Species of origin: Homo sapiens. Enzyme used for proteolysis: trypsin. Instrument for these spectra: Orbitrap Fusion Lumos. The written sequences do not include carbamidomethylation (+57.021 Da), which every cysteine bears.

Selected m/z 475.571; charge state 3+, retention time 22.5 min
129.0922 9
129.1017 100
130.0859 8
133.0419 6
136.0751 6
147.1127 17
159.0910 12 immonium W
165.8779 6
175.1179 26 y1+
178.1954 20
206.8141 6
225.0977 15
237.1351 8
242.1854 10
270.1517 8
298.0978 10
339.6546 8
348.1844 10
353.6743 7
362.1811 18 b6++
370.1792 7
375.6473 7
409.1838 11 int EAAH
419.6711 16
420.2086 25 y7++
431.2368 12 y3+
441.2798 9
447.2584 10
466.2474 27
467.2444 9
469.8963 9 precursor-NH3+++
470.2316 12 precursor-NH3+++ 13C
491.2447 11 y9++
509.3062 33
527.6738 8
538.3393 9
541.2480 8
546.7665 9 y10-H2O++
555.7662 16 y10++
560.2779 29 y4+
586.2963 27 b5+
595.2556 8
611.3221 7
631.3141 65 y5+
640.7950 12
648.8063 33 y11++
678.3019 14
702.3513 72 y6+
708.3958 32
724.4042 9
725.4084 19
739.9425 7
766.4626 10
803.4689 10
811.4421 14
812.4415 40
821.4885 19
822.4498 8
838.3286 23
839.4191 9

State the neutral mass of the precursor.
1423.691 Da [(m/z − 1.00728) × 3].

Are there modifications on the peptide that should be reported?
No, none.

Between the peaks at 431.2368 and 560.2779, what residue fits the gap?
The spacing comes out at 129.0411. That corresponds to glutamate (E), residue mass 129.0426.

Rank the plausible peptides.
KWEAAHAAEQQR, confident

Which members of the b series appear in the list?
b5 and b6.

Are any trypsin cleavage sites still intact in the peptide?
missed=1; after K1.